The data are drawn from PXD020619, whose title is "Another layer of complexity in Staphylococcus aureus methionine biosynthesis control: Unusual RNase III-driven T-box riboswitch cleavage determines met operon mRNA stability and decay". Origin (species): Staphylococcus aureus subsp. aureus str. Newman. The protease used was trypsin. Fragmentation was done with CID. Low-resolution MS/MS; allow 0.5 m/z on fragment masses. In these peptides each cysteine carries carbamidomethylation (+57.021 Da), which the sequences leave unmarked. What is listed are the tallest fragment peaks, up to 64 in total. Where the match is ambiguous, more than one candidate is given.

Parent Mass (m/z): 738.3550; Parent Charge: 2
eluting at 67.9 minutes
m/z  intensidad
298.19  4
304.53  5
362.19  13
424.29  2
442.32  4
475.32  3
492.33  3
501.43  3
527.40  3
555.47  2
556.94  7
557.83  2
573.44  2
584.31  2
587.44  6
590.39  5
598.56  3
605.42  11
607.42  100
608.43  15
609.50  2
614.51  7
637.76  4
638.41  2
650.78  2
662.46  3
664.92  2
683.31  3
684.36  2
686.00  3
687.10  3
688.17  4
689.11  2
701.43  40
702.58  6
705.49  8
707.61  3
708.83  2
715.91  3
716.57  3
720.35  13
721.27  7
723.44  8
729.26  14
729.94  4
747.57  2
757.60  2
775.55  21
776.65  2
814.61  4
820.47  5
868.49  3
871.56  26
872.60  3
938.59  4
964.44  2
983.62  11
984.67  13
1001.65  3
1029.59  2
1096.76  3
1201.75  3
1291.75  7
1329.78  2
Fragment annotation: [(362.19, "b3+"), (424.29, "y3-H2O+"), (442.32, "y3+"), (475.32, "b4+"), (501.43, "y7++"), (590.39, "y4-H2O+"), (607.42, "y9++"), (608.43, "y4+"), (609.50, "y4+ M+1"), (638.41, "b5+"), (664.92, "y10++"), (705.49, "y5-H2O+"), (723.44, "y5+"), (729.26, "prec-H2O++"), (820.47, "y6-H2O+"), (868.49, "b7+"), (983.62, "y7-H2O+"), (1001.65, "y7+"), (1291.75, "b10+")]
Sequences that fit:
#1 FDVLYDDR[Label:13C(6)15N(4)]QER[Label:13C(6)15N(4)], probability 99%
Modifications: a heavy SILAC label on R8 and a heavy SILAC label on R11
Error: -0.1 ppm
Share of listed intensity explained: 45%
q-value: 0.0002
From protein: Proline--tRNA ligase (proS, A6QGG3)
Order taken from the database: Q9-E10